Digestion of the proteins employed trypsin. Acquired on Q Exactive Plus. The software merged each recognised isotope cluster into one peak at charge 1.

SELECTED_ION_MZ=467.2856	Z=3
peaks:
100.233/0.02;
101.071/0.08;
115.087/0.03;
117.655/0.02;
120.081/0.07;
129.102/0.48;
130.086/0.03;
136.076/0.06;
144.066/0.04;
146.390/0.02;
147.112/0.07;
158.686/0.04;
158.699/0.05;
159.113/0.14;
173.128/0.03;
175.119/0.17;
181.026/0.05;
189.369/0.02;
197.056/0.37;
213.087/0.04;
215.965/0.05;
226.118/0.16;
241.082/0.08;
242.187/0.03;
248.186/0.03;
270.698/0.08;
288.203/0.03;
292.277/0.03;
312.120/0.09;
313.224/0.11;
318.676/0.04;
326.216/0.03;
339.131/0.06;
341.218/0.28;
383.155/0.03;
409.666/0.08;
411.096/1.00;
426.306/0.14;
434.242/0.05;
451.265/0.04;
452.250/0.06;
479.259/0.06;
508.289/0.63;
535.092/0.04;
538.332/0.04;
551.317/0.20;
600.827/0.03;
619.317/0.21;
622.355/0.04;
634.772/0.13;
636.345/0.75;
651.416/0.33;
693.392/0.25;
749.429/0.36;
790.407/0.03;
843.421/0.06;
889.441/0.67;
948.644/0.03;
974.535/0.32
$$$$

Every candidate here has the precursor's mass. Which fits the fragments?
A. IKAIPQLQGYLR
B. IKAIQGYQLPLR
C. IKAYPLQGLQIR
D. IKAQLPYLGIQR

Choice A, IKAIPQLQGYLR.

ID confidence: very strong
Fragment annotation:
mz,ion
101.071,immonium Q
136.076,immonium Y
175.119,y1+
242.187,b2+
288.203,y2+
313.224,b3+
318.676,y5++
326.216,b6++
426.306,b4+
434.242,y3-NH3+
451.265,y3+
479.259,y8-NH3++
508.289,y4+
619.317,y5-NH3+
636.345,y5+
651.416,b6+
749.429,y6+
974.535,y8+